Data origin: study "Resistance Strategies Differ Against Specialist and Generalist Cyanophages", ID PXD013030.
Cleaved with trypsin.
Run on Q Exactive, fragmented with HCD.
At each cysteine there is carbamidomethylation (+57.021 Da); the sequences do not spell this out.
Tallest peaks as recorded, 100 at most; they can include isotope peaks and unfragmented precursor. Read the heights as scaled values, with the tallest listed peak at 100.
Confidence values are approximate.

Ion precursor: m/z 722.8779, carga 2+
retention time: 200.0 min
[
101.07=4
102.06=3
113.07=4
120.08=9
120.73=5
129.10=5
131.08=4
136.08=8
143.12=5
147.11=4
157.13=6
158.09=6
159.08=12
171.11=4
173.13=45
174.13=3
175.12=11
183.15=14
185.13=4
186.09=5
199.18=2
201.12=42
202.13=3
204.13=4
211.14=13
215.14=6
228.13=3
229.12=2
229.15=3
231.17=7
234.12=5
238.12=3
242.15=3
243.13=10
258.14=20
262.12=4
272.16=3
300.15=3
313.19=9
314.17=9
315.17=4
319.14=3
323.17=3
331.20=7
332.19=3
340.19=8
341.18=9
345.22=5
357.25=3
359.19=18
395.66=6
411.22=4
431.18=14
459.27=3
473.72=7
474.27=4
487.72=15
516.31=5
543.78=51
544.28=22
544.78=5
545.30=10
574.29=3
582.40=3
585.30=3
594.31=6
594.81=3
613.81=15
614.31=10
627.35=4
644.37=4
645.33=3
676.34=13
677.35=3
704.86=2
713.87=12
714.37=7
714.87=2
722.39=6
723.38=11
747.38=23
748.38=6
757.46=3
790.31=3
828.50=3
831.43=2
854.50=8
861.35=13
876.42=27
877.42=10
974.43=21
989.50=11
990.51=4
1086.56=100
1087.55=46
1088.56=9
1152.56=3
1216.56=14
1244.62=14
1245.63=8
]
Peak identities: 1086.56 y10, 543.78 y10++, 1087.55 y10 13C, 173.13 a2, 201.12 b2, 876.42 y8, 747.38 y7, 544.28 y10++ 13C, 258.14 b3, 359.19 b4, 613.81 y12-H2O++, 183.15 PL-CO internal, 1244.62 y12, 676.34 y6, 211.14 PL internal, 159.08 GT internal, 713.87 precursor-H2O++, 175.12 y1, 989.50 y9, 877.42 y8 13C, 614.31 y12-H2O++ 13C, 545.30 y5, 243.13 LE internal, 314.17 LEA internal, 341.18 b4-H2O, 1088.56 y10 13C2, 340.19 PLE internal, 1245.63 y12 13C, 714.37 precursor-H2O++ 13C, 331.20 a4, 748.38 y7 13C, 215.14 LE-CO internal, 158.09 y1-NH3, 594.31 y11++, 345.22 y3, 143.12 LG-CO internal, 544.78 y10++ 13C2, 131.08 GT-CO internal, 411.22 PLEA internal, 171.11 LG internal, 474.27 y4, 174.13 a2 13C, 677.35 y6 13C, 300.15 EAV internal, 585.30 y11-H2O++, 594.81 y11++ 13C, 202.13 b2 13C, 272.16 LGT internal, 102.06 imm E, 714.87 precursor-H2O++ 13C2
Sequence: SLGTPLEAMAEAVR - 99%
Molecular formula: C61H105N17O21S
Calculated monoisotopic mass: 1443.7392 Da
Share of listed intensity explained: 72%
Bonds covered: 11 of 13
Observed mass: 1443.741 Da